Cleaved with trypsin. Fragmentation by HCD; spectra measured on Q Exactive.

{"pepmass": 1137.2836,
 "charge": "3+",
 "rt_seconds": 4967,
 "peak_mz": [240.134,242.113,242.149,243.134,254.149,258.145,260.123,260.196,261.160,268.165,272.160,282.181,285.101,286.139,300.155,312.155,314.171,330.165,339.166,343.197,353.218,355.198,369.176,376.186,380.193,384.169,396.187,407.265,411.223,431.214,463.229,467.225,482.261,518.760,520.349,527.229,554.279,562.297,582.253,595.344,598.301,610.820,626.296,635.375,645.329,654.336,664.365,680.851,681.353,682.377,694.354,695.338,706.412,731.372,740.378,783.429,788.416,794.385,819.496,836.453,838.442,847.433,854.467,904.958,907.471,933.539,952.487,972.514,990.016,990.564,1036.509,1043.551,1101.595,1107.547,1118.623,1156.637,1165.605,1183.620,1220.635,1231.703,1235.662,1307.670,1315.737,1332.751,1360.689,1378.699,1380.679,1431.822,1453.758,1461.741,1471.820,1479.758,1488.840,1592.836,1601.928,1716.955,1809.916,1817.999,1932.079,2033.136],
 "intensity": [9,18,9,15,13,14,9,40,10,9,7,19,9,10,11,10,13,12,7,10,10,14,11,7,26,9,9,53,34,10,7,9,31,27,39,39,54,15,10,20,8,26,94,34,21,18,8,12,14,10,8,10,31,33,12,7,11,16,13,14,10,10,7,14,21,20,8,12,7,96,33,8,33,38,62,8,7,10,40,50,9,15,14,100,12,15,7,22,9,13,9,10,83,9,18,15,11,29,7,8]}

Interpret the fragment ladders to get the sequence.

Charge 3+ and m/z 1137.2836 put the neutral mass of the precursor at 3408.829 Da.

y ladder, starting at 19.018 for water plus a proton, read from the C-terminus:
y2 260.196: +241.178 = a gap (could be K + L/I, in either order)
y3 407.265: +147.069 = F
y4 520.349: +113.084 = L/I
y5 635.375: +115.026 = D
y6 706.412: +71.037 = A
y7 819.496: +113.084 = L/I
y8 933.539: +114.043 = N
y9 990.564: +57.025 = G
y10 1118.623: +128.059 = Q
y11 1231.703: +113.080 = L/I
y12 1332.751: +101.048 = T
y13 1431.822: +99.071 = V
y14 1488.840: +57.018 = G
y15 1601.928: +113.088 = L/I
y16 1716.955: +115.027 = D
y17 1817.999: +101.044 = T
Remainder from the last y ion to MH+: 1591.84 = a gap, not read here

b series, read from the N-terminus, starting from a proton (1.007):
b2 243.134: +242.127 = a gap (could be E + L/I, or K + N, in either order)
b3 380.193: +137.059 = H
b4 527.229: +147.036 = M(+15.99)
b5 626.296: +99.067 = V
b7 794.385: +168.089 = a gap (could be A + P, in either order)
b8 907.471: +113.086 = L/I
b9 1036.509: +129.038 = E
b10 1107.547: +71.038 = A
b11 1220.635: +113.088 = L/I
b12 1307.670: +87.035 = S
b13 1378.699: +71.029 = A
b14 1479.758: +101.059 = T
b15 1592.836: +113.078 = L/I

What the steps support is {242.127}HM(ox)V{168.089}LEALSATLTDLGVTLQGNLADLF{241.178}; they leave the rest open. Read L as L or I.

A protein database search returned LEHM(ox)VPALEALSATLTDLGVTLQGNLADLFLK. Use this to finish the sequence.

242.127 = LE (calculated 242.127)
168.089 = PA (calculated 168.090)
241.178 = LK (calculated 241.179)
Total: 3408.821 Da calculated, 3408.829 Da from the precursor.

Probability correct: 0.99
Peaks accounted for: internal GVT-H2O = 240.134; internal SAT-H2O = 242.113; internal LQ = 242.149; b2 = 243.134; internal ALS-H2O = 254.149; internal GVT = 258.145; internal SAT = 260.123; y2 = 260.196; internal LF = 261.160; internal VPA = 268.165; internal ALS = 272.160; internal PAL = 282.181; internal HM(ox) = 285.101; internal DLG = 286.139; internal LAD = 300.155; internal LTD-H2O = 312.155; internal ALE = 314.171; internal LTD = 330.165; internal TLQ = 343.197; internal DLF = 376.186; b3 = 380.193; internal HM(ox)V = 384.169; y3 = 407.265; internal PALE = 411.223; internal TLTD = 431.214; b4-CH4SO = 463.229; internal PALEA = 482.261; b9²⁺ = 518.760; y4 = 520.349; b4 = 527.229; b10²⁺ = 554.279; b5-CH4SO = 562.297; internal PALEAL = 595.344; a5 = 598.301; b11²⁺ = 610.820; b5 = 626.296; y5 = 635.375; b12-H2O²⁺ = 645.329; b12²⁺ = 654.336; b13-H2O²⁺ = 680.851; b13-H2O²⁺ isotope = 681.353; y6 = 706.412; b14-H2O²⁺ = 731.372; b14²⁺ = 740.378; b7 = 794.385; y7 = 819.496; b16-H2O²⁺ = 838.442; b17²⁺ = 904.958; b8 = 907.471; y8 = 933.539; b18-H2O²⁺ = 952.487; b9-CH4SO = 972.514; b19²⁺ = 990.016; y9 = 990.564; b9 = 1036.509; b10-CH4SO = 1043.551; y10-NH3 = 1101.595; b10 = 1107.547; y10 = 1118.623; b11-CH4SO = 1156.637; b11 = 1220.635; y11 = 1231.703; b12 = 1307.670; y12 = 1332.751; b13-H2O = 1360.689; b13 = 1378.699; y13 = 1431.822; b14-H2O = 1461.741; y14-NH3 = 1471.820; b14 = 1479.758; y14 = 1488.840; b15 = 1592.836; y15 = 1601.928; y16 = 1716.955; y17 = 1817.999